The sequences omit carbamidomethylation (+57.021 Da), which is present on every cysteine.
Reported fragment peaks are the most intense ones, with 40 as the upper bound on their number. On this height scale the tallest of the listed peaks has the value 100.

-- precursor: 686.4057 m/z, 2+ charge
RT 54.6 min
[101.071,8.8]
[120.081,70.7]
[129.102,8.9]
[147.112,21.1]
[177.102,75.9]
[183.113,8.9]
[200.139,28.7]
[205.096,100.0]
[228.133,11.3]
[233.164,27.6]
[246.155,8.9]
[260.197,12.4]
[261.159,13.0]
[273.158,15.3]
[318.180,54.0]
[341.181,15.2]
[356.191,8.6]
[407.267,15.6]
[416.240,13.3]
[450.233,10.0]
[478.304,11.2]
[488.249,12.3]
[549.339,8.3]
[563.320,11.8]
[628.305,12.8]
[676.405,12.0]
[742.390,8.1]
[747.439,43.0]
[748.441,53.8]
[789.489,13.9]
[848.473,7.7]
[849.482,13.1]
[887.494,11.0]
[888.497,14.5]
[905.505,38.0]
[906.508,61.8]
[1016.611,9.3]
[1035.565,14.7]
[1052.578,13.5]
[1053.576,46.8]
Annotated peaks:
mz,ion
147.112,y1 +K
450.233,y4 +TAM
563.320,y5 +L
676.405,y6 +I
789.489,y7 +L
1016.611,y9 +NL
228.133,b2 +NL
356.191,b3 +Q
129.102,y1-H2O
200.139,a2
101.071,imm(Q)
Best hit: NLQNLLILTAMK (fairly confident)
Formula: C61H110N16O17S; Error: +0.9 ppm; Explained intensity: 15%; Backbone bonds with an ion: 7 of 11; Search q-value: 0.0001; Observed mass: 1370.797 Da

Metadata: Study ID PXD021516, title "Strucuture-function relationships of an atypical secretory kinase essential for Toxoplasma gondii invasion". Derived from Toxoplasma gondii GT1. The digest was prepared with trypsin. The experiment used Q Exactive Plus as its mass spectrometer.